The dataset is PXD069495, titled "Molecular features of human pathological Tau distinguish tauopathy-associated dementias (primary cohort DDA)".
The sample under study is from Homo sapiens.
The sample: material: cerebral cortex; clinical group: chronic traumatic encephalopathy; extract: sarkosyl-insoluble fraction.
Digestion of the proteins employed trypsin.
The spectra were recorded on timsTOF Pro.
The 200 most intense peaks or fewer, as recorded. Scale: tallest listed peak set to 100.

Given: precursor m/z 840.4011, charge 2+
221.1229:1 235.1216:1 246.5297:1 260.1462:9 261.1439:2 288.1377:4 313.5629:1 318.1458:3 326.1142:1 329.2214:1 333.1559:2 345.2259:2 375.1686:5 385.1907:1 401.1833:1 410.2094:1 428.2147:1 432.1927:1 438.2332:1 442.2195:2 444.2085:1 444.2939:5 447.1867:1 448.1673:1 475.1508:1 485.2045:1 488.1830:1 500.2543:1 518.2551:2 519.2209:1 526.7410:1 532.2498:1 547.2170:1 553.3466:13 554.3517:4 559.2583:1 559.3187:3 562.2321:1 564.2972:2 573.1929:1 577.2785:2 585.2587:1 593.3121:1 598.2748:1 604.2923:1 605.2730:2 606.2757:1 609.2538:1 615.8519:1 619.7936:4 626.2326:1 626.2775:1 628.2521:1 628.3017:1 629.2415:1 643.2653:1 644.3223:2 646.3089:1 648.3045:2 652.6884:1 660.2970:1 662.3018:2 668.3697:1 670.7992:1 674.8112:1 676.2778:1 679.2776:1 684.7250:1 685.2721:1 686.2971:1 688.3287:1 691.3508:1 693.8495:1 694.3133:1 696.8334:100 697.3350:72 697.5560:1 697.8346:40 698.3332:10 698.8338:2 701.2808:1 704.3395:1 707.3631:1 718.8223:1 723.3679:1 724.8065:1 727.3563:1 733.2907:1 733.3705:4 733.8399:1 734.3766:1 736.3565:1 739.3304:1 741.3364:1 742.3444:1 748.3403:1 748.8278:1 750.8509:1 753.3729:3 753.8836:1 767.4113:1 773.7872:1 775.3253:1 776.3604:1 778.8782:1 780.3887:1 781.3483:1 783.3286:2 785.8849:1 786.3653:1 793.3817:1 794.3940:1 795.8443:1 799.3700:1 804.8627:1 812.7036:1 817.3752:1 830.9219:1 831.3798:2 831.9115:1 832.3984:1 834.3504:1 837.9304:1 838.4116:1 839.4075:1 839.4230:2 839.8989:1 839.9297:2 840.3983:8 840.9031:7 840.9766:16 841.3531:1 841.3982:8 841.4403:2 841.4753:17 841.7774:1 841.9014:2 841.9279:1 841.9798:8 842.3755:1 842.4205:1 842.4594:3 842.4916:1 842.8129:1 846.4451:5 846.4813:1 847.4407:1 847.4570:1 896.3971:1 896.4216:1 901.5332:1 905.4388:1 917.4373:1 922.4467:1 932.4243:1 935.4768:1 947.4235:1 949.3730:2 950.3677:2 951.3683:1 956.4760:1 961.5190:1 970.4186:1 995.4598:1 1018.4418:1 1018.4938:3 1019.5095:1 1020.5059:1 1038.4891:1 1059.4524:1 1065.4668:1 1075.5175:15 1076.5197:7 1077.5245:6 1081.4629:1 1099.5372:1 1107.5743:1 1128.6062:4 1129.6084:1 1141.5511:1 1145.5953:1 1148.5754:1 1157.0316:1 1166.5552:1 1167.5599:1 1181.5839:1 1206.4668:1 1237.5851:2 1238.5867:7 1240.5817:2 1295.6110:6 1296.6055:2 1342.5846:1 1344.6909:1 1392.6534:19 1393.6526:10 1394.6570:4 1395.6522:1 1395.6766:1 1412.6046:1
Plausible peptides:
1) C(+71.04)LPGYGGDLC(+71.04)DVGLR 0.99
Mods: propionamide on C1 and propionamide on C10 | Theoretical neutral mass: 1678.7807 Da | Bond coverage: 11 of 14 | Source protein: Brevican core protein (BCAN, Q96GW7) | Position in protein: 672-686 | Protein's organism: Homo sapiens | Neutral mass: 1678.788 Da | Order taken from the database: G7-D8, G13-R15
Assignments: 260.1462 is a2 | 288.1377 is b2 | 318.1458 is PGY internal | 345.2259 is y3 | 375.1686 is PGYG internal | 385.1907 is b3 | 442.2195 is b4 | 444.2939 is y4 | 547.2170 is PGYGGD internal | 559.3187 is y5 | 577.2785 is a5 | 605.2730 is b5 | 606.2757 is b5 iso1 | 619.7936 is y11^2 | 648.3045 is y12^2 | 662.3018 is b6 | 688.3287 is y13-NH3^2 | 696.8334 is y13^2 | 697.3350 is y13^2 iso1 | 697.8346 is y13^2 iso2 | 698.3332 is y13^2 iso3 | 733.3705 is y6 | 734.3766 is y6 iso1 | 753.3729 is y14^2 | 831.3798 is parent-H2O^2 | 834.3504 is b8 | 840.3983 is parent^2 | 840.9031 is parent^2 iso1 | 841.3982 is parent^2 iso2 | 846.4451 is y7 | 847.4407 is y7 iso1 | 947.4235 is b9 | 1018.4938 is y9 | 1075.5175 is y10 | 1076.5197 is y10 iso1 | 1077.5245 is y10 iso2 | 1238.5867 is y11 | 1295.6110 is y12 | 1296.6055 is y12 iso1 | 1392.6534 is y13 | 1393.6526 is y13 iso1 | 1394.6570 is y13 iso2 | 1395.6522 is y13 iso3